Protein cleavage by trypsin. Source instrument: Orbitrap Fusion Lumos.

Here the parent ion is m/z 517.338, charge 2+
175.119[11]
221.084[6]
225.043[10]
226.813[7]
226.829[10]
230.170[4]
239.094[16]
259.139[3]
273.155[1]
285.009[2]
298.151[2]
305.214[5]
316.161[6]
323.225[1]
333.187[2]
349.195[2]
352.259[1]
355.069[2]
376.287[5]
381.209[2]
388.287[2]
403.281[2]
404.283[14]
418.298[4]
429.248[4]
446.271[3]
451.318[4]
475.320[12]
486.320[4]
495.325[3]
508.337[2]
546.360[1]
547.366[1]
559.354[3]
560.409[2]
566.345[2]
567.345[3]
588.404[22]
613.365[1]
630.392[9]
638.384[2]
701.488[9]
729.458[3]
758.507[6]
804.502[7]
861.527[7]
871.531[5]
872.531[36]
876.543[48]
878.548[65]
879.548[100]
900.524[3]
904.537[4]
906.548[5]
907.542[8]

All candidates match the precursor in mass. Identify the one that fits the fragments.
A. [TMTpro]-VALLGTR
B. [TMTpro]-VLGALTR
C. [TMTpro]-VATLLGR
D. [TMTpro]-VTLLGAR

Best fit: A
b and y ions matched: 10 for A, 4 for B, 5 for C and 3 for D.

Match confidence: almost certain
Assignments: 175.12 -> y1 | 259.14 -> y2-17 | 305.21 -> intact tag | 316.16 -> y3-17 | 333.19 -> y3 | 376.29 -> a1 | 404.28 -> b1 | 429.25 -> y4-17 | 446.27 -> y4 | 475.32 -> b2 | 508.34 -> precursor-18^2 | 559.35 -> y5 | 560.41 -> a3 | 588.40 -> b3 | 613.37 -> y6-17 | 630.39 -> y6 | 701.49 -> b4 | 758.51 -> b5